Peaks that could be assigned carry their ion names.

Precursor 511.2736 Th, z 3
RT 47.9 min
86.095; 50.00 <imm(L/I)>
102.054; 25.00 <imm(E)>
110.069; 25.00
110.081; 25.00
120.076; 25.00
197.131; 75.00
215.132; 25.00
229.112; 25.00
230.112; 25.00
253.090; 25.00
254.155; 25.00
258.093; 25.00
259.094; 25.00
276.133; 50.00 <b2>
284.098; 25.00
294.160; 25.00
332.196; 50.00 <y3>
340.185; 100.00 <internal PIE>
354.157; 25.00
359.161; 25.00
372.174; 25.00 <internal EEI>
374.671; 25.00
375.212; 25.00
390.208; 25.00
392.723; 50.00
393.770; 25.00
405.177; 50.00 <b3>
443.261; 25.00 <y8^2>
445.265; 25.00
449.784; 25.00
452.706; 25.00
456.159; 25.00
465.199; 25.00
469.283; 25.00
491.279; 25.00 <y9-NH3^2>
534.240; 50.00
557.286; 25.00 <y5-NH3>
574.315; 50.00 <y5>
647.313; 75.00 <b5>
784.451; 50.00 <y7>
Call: FQEEITPIEIANK
Certainty: 99%
Mods: none | Formula: C69H110N16O23 | Error: +3.9 ppm | Matched intensity: 44% | Measured neutral mass: 1530.799 Da

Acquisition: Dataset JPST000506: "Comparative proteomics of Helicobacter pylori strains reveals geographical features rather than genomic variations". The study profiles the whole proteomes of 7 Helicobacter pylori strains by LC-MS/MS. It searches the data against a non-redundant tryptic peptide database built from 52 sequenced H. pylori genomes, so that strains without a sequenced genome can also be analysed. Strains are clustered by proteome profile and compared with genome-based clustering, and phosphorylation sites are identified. Sample conditions: organism: Helicobacter pylori. The peptides come from proteins digested with trypsin.